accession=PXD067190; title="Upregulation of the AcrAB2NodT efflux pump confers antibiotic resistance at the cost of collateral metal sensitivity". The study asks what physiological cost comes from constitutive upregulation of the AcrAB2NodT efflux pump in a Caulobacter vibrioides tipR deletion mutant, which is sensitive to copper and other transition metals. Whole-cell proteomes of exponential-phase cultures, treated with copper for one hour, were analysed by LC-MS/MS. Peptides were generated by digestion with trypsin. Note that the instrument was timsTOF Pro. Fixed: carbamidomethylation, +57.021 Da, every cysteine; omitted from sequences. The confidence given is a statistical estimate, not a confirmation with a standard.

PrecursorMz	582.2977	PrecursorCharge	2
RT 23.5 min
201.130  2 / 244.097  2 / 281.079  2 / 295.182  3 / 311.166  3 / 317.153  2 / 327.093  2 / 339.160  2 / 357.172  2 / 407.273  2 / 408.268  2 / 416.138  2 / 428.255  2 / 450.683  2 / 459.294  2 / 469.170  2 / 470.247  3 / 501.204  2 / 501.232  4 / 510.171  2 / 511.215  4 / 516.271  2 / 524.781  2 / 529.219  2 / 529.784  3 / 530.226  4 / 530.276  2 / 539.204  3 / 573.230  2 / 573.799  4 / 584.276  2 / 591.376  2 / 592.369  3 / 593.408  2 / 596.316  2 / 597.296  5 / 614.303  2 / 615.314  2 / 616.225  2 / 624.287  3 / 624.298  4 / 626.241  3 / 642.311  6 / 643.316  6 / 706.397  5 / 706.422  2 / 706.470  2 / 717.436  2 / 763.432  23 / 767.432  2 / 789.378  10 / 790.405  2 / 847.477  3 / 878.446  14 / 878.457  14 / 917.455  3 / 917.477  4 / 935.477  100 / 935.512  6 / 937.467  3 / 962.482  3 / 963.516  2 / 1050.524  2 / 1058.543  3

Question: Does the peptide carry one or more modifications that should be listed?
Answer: No.

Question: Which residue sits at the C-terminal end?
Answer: Lysine, written K.

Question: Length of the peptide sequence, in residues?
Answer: Residues: 11.

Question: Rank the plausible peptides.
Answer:
1) DIGDGDAIIFK, probability 99%

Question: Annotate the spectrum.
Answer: 407.273 [y3+], 591.376 [y5+], 706.422 [y6+], 763.432 [y7+], 878.457 [y8+], 935.477 [y9+], 524.781 [y10++], 917.477 [y9-H2O+], 516.271 [y10-NH3++], 626.241 [b7-H2O+], 573.799 [parent-NH3++], 357.172 [int. GDAI]

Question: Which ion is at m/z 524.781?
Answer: The peak at m/z 524.781 is assigned to y10++, which represents the last 10 residues (IGDGDAIIFK), charge 2+.